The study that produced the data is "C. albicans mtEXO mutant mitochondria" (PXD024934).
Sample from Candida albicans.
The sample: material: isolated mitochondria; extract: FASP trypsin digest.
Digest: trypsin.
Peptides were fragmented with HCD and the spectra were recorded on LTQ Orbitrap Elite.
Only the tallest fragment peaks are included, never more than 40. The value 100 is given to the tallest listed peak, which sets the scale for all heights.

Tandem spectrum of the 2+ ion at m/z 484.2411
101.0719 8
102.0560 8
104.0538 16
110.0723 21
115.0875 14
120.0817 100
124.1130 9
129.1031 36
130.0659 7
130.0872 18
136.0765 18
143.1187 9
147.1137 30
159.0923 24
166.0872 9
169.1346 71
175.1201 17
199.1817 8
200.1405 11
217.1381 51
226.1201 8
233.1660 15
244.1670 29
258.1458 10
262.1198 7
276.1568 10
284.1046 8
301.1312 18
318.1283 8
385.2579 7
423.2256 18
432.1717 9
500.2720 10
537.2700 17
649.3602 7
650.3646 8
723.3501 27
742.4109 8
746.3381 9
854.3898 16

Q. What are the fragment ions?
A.
102.0560	immonium E
104.0538	immonium M
120.0817	immonium F
129.1031	y1-H2O+
130.0872	y1-NH3+
147.1137	y1+
159.0923	immonium W
217.1381	a2+
258.1458	y2-H2O+
262.1198	NF internal
276.1568	y2+
301.1312	WN internal
318.1283	MW internal
423.2256	y3+
432.1717	MWN internal
537.2700	y4+
723.3501	y5+
854.3898	y6+

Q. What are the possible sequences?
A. IMWNFEK
Posterior probability: 99%
Could also be: none

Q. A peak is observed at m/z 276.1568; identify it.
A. m/z 276.1568 is identified as y2+, representing the last 2 residues (EK), charge 1+.